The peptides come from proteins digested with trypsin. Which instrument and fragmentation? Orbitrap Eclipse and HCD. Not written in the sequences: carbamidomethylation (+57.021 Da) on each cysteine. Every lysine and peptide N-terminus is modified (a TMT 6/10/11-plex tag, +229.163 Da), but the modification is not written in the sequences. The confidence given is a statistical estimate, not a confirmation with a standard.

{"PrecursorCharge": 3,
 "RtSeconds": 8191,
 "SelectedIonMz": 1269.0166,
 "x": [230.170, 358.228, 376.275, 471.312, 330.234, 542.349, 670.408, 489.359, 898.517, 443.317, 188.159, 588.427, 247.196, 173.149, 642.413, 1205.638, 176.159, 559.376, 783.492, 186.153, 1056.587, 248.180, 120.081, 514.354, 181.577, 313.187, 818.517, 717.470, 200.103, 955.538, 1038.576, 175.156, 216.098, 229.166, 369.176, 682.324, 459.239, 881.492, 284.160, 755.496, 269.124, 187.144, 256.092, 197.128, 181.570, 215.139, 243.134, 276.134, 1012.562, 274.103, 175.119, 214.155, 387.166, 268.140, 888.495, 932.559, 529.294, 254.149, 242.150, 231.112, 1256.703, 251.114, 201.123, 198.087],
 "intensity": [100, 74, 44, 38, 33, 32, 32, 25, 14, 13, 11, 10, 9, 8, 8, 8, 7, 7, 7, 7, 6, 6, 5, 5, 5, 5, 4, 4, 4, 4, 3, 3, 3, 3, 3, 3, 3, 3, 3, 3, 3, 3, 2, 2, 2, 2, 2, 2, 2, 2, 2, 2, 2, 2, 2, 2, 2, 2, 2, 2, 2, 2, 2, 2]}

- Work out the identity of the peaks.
  - 376.275: y1 +K
- 489.359: y2 +L
- 588.427: y3 +V
- 717.470: y4 +E
- 818.517: y5 +T
- 932.559: y6 +N
- 358.228: b1 +Q
- 471.312: b2 +L
- 542.349: b3 +A
- 670.408: b4 +Q
- 783.492: b5 +I
- 898.517: b6 +D
- 955.538: b7 +G
- 1056.587: b8 +T
- 1256.703: b10 +LS
- 881.492: b6-NH3
- 1038.576: b8-H2O
- 330.234: a1
- 443.317: a2
- 514.354: a3
- 642.413: a4
- 755.496: a5
- 187.144: int. TL-CO
- 197.128: int. TL-H2O
- 198.087: int. NT-H2O
- 200.103: int. AQ
- 201.123: int. LS
- 214.155: int. QI-CO
- 215.139: int. TL
- 216.098: int. NT
- 242.150: int. QI
- 243.134: int. IE
- 256.092: int. DGT-H2O
- 274.103: int. DGT
- 276.134: int. FQ
- 313.187: int. LAQ
- 120.081: imm(F)
- 230.170: tag ion

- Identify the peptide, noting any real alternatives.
  #1 QLAQIDGTLSTIEFQREALENANTNTEVLK (99%)

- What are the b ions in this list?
  b1, b2, b3, b4, b5, b6, b7, b8 and b10.